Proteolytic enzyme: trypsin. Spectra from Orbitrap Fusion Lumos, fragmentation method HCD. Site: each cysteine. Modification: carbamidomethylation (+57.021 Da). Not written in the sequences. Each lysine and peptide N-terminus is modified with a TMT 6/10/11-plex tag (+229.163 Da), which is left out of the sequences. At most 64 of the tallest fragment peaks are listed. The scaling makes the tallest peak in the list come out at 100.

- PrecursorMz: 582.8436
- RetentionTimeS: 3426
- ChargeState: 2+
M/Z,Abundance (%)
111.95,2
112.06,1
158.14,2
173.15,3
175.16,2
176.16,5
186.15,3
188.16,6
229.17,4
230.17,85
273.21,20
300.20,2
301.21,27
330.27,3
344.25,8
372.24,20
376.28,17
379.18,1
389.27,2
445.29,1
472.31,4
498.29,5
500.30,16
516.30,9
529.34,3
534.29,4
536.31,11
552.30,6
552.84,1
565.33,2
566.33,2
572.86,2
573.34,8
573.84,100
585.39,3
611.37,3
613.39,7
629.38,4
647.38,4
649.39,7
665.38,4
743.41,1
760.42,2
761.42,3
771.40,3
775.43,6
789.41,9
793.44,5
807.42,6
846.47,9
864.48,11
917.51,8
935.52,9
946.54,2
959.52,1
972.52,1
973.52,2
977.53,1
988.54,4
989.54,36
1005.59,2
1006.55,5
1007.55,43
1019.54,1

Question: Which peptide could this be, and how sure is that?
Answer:
- AAGSLCK | 0.99

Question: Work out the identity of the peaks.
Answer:
230.17  tag ion
273.21  a1+
301.21  b1+
344.25  a2+
372.24  b2+
376.28  y1+
498.29  b4-H2O+
516.30  b4+
536.31  y2+
573.84  p-H2O++
611.37  b5-H2O+
629.38  b5+
649.39  y3+
761.42  a6+
771.40  b6-H2O+
775.43  y5-H2O+
789.41  b6+
793.44  y5+
846.47  y6-H2O+
864.48  y6+

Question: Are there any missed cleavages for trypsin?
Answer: Zero missed sites.

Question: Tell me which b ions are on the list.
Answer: b1, b2, b4, b5 and b6.